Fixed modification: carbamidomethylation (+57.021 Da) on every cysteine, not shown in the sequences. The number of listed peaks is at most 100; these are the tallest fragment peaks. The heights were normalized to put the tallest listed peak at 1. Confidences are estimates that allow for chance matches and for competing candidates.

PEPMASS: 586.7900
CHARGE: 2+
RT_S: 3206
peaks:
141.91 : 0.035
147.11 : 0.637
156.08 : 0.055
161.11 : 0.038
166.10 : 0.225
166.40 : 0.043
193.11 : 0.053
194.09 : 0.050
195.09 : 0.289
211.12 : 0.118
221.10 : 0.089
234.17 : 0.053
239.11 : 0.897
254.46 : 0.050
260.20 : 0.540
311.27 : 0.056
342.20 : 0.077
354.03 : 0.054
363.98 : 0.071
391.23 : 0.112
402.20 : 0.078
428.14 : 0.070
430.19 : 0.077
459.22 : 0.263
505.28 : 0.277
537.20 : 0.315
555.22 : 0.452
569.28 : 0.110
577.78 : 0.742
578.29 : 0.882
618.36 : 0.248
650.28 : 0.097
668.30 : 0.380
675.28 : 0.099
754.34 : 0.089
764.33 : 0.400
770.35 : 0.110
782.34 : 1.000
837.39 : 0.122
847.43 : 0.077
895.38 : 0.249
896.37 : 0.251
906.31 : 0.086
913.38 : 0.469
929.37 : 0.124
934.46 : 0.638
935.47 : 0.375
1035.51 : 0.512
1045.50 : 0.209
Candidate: HTSNDLNMLK 0.99
Mods: none
Calculated monoisotopic mass: 1171.5656 Da
Precursor mass error: -0.1 ppm
Matched intensity: 77%
Backbone bonds with an ion: 8 of 9
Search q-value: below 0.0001
Protein: Glutamine amidotransferase (B9G79_01210, A0A1Z3N468)
Protein positions: 122-131
Precursor neutral mass: 1171.565 Da
Stretches of unproven order: N4-D5
Peaks accounted for: 147.11 -> y1, 211.12 -> a2, 221.10 -> b2-H2O, 239.11 -> b2, 260.20 -> y2, 391.23 -> y3, 430.19 -> int(SNDL), 459.22 -> y8-NH3^2, 505.28 -> y4, 537.20 -> b5-H2O, 555.22 -> b5, 577.78 -> parent-H2O^2, 578.29 -> parent-H2O^2 isotope, 618.36 -> y5, 650.28 -> b6-H2O, 668.30 -> b6, 754.34 -> a7, 764.33 -> b7-H2O, 782.34 -> b7, 847.43 -> y7, 895.38 -> b8-H2O, 913.38 -> b8, 934.46 -> y8, 1035.51 -> y9

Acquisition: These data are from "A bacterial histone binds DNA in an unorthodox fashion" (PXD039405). Conditions of this sample: organism: Bdellovibrio bacteriovorus; material: cells; extract: whole cell extract; method: Q Exactive, HCD, 120 min gradient. Digested with trypsin. Fragmentation by HCD.